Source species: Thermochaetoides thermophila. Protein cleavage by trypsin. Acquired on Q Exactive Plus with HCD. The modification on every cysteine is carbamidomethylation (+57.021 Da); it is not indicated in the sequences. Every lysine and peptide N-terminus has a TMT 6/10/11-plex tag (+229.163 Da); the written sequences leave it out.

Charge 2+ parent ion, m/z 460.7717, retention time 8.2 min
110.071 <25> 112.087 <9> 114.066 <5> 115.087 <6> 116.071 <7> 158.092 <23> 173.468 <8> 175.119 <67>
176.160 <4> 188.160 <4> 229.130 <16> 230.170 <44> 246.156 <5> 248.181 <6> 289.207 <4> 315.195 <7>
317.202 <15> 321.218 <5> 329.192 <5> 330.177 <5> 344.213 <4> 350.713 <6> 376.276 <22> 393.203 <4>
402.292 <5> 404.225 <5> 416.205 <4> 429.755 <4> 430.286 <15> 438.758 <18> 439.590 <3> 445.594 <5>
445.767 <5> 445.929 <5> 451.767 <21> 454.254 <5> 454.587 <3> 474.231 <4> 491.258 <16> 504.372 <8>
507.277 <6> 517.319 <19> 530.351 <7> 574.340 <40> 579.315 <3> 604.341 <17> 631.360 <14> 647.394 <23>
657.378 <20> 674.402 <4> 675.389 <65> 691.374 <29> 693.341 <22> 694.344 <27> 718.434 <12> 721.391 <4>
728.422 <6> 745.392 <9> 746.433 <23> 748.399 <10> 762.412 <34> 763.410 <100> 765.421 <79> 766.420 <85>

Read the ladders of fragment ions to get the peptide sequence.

With m/z 460.7717 and charge 2+, the precursor has a neutral mass of 919.529 Da.

The y series is read from the C-terminus and starts from water plus a proton (19.018):
y1 175.119: +156.101 = R
y2 246.156: +71.037 = A
y4 404.225: +158.069 = a gap (could be A + S, or G + T, in either order)
y5 491.258: +87.033 = S
y6 604.341: +113.083 = L/I
The whole peptide (MH+) lies 316.20 above the last y ion, matching S with the terminal +229.16

b ladder from the N-terminus, baseline proton = 1.007:
b1 317.202: +316.195 = S with the terminal +229.16
b2 430.286: +113.084 = L/I
b3 517.319: +87.033 = S
b4 574.340: +57.021 = G
b5 675.389: +101.049 = T
From: last b ion; to: whole peptide (MH+ - H2O); difference: 227.14 = a gap (could be A + R, or L/I + N, or Q + V, in either order)

The assignment is SLSGTAR, and calculation gives its mass as 919.529 Da. The steps do not tell L from I, so the letters chosen there are not shown by the ladders.

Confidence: 99%
Assignments: 112.087 = imm R-NH3 | 158.092 = y1-NH3+ | 175.119 = y1+ | 229.130 = y2-NH3+ | 230.170 = tag ion | 246.156 = y2+ | 289.207 = a1+ | 317.202 = b1+ | 329.192 = y3-H2O+ | 330.177 = y3-NH3+ | 402.292 = a2+ | 404.225 = y4+ | 430.286 = b2+ | 451.767 = parent-H2O++ | 474.231 = y5-NH3+ | 491.258 = y5+ | 517.319 = b3+ | 574.340 = b4+ | 604.341 = y6+ | 647.394 = a5+ | 657.378 = b5-H2O+ | 675.389 = b5+